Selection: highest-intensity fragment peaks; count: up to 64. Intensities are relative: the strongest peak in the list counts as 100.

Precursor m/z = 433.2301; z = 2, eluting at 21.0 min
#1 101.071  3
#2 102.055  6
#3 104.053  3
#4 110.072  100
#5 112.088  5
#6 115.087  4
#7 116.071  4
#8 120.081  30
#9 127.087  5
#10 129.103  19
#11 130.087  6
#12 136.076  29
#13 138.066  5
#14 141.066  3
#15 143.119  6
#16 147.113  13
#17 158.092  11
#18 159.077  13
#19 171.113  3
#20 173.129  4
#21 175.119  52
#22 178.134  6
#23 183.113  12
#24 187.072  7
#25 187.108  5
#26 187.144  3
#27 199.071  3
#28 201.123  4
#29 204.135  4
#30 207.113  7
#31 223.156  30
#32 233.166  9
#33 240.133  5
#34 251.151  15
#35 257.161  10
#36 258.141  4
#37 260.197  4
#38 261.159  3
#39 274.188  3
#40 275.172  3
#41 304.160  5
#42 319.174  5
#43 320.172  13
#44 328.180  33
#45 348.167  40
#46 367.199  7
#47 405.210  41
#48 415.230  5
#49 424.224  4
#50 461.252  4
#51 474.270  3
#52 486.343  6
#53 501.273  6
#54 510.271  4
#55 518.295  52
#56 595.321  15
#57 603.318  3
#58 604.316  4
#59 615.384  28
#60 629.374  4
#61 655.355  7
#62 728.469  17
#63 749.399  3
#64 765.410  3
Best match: (-17.03)-QVHLTER (confidence 99%)
Elemental formula: C37H60N12O12; Monoisotopic mass: 864.4454 Da; Error: +0.3 ppm; Bonds covered: 5 of 6; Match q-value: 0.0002; Measured neutral mass: 864.446 Da; Residues the ladder does not order: Q1-V2
Fragment assignments: 101.071 imm(Q), 102.055 imm(E), 110.072 imm(H), 112.088 imm(R-NH3), 158.092 y1-NH3, 175.119 y1, 183.113 a2, 223.156 int HL-CO, 251.151 int HL, 304.160 y2, 319.174 y5-H2O²⁺, 320.172 a3, 328.180 y5²⁺, 348.167 b3, 405.210 y3, 424.224 precursor-H2O²⁺, 461.252 b4, 501.273 y4-NH3, 518.295 y4, 655.355 y5

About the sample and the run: Digestion of the proteins employed trypsin. MS/MS acquired on Q Exactive.